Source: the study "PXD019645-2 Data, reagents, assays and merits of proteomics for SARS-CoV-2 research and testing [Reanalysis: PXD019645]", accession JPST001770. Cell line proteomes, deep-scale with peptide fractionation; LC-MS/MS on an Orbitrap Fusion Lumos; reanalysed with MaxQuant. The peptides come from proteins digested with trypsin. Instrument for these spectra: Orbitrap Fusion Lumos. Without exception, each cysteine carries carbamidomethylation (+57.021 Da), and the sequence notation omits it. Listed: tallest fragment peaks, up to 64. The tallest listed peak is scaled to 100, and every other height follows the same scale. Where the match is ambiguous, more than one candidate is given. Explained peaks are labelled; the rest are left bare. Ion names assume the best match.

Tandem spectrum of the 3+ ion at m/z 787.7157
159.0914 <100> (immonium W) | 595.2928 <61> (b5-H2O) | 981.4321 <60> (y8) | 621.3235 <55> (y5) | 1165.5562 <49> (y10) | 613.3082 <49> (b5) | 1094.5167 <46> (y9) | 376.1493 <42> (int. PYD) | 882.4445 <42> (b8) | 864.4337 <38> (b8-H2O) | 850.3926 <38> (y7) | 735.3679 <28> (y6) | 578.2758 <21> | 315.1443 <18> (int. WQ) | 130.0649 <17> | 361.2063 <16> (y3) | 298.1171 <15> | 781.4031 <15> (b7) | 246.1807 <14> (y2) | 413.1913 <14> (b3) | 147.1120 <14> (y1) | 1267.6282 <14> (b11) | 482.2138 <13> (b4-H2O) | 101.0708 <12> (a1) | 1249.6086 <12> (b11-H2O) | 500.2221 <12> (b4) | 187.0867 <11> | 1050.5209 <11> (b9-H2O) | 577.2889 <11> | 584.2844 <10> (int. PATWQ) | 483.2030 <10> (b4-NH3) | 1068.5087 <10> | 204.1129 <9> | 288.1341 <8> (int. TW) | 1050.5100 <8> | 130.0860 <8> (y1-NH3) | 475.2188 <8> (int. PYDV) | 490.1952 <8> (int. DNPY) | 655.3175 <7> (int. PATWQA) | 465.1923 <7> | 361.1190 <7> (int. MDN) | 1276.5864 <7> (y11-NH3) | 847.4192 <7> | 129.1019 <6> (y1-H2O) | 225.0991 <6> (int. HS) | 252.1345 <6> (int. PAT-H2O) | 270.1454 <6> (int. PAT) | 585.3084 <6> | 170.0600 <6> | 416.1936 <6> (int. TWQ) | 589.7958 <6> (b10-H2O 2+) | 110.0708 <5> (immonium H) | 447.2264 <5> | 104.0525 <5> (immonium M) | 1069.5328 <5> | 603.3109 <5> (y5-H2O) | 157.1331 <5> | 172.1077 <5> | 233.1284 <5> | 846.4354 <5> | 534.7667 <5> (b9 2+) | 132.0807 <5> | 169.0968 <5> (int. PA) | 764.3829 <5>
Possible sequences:
1) QFHSIPATWQALMDNPYDVK (0.98)
Molecular formula: C108H157N27O31S
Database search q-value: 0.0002
Order not shown by the fragments: Q1-H3, P6-A7, P16-Y17